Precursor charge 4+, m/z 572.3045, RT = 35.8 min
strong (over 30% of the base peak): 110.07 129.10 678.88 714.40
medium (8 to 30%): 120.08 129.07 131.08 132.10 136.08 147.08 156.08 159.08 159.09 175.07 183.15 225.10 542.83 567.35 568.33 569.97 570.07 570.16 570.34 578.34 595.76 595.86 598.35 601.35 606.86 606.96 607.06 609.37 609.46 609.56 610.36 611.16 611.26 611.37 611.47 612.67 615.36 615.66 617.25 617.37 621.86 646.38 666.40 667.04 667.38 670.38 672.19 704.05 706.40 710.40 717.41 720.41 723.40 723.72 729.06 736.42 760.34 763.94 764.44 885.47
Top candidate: TGETKDQVANSAFVERLRKH
Probability correct: 99%
Modifications: none; Precursor error: +0.5 ppm; Bonds covered: 11 of 19; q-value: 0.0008; Protein: Heat shock protein HSP 90-alpha (HSP90AA1, P07900); Taxon: Homo sapiens; Observed mass: 2285.189 Da
Interpreted peaks:
* 110.07 = immonium H
* 120.08 = immonium F
* 131.08 = a2
* 156.08 = y1
* 159.08 = b2
* 542.83 = y8(2+)
* 578.34 = y9(2+)
* 621.86 = y10(2+)
* 667.04 = y17(3+)
* 667.38 = y17(3+)+i
* 670.38 = y11-17(2+)
* 678.88 = y11(2+)
* 714.40 = y12(2+)
* 729.06 = y19(3+)
* 760.34 = b7
* 763.94 = y13(2+)
* 764.44 = y13(2+)+i
* 885.47 = y15(2+)

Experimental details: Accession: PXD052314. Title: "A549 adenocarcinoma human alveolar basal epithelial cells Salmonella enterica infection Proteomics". Organisms in this study: Escherichia coli and Homo sapiens. Sample conditions: strain: A549; material: cells. Proteolytic digestion was not part of the sample preparation. Spectra from Orbitrap Exploris 480, fragmentation method HCD.